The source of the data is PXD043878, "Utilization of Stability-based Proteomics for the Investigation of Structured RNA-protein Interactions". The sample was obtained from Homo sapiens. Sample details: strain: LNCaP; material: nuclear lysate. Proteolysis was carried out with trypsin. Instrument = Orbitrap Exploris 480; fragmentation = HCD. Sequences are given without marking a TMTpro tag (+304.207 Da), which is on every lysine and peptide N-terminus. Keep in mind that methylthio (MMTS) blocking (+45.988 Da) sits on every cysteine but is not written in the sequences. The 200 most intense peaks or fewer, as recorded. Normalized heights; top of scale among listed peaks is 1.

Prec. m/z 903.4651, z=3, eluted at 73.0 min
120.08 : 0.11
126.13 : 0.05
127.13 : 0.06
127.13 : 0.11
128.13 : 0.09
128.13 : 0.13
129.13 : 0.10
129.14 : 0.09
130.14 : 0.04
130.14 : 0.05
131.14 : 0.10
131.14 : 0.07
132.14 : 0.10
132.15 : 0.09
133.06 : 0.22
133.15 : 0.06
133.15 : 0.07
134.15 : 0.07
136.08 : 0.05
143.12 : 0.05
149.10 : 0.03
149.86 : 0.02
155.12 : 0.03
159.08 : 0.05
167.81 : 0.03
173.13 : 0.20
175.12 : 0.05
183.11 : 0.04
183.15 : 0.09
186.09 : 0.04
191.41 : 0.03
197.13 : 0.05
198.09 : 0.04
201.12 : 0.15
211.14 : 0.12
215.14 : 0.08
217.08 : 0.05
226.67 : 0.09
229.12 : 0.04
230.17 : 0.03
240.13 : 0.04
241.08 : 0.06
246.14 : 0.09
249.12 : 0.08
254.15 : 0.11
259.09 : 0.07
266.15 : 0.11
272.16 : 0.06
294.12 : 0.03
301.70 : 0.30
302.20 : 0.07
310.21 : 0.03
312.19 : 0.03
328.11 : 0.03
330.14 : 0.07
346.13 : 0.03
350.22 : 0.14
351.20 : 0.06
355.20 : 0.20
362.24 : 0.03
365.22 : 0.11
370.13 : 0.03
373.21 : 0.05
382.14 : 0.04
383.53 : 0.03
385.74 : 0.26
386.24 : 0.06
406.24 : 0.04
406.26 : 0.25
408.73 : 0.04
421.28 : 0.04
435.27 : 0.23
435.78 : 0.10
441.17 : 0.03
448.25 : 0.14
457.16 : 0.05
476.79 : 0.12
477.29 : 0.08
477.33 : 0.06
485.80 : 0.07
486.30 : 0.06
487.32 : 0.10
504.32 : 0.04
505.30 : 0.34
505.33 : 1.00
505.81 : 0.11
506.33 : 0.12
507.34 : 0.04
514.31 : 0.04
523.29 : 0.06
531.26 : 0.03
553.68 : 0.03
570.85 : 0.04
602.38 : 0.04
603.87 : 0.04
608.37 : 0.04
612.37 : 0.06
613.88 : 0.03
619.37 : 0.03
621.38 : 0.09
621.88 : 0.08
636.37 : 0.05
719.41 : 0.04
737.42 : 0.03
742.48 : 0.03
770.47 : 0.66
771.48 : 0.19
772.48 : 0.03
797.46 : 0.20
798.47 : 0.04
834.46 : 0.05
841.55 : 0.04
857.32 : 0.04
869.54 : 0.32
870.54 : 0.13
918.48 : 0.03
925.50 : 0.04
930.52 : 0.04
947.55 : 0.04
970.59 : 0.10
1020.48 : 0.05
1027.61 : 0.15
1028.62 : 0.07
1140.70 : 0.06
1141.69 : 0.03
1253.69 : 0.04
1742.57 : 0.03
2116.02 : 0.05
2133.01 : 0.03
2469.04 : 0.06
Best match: TVPPAVTGITFLSGGQSEEEASIN
Reliability: 0.90
Chemical formula: C112[13C]7H191N27[15N]2O42
Calculated mass: 2707.3877 Da
Matched intensity: 48%
Measured neutral mass: 2707.373 Da
Specificity: one end was not made by the enzyme
Labelled peaks: 120.08 (Imm-F); 126.13 (reporter ion); 127.13 (reporter ion); 127.13 (reporter ion); 128.13 (reporter ion); 128.13 (reporter ion); 129.13 (reporter ion); 129.14 (reporter ion); 130.14 (reporter ion); 130.14 (reporter ion); 131.14 (reporter ion); 131.14 (reporter ion); 132.14 (reporter ion); 132.15 (reporter ion); 133.15 (reporter ion); 133.15 (reporter ion); 134.15 (reporter ion); 229.12 (y2-NH3); 246.14 (y2); 254.15 (int. AVT-H2O); 266.15 (int. PPA); 272.16 (int. AVT); 328.11 (int. SEE-H2O); 330.14 (int. SGGQ); 346.13 (int. SEE); 365.22 (int. VPPA); 373.21 (int. TGIT); 406.26 (b1); 477.33 (a2); 487.32 (b2-H2O); 505.33 (b2); 506.33 (b2 isotope); 507.34 (b2 2nd isotope); 523.29 (int. PPAVTG); 602.38 (b3); 742.48 (a5); 770.47 (b5); 771.48 (b5 isotope); 772.48 (b5 2nd isotope); 841.55 (a6); 869.54 (b6); 870.54 (b6 isotope); 970.59 (b7); 1027.61 (b8); 1028.62 (b8 isotope); 1140.70 (b9); 1141.69 (b9 isotope)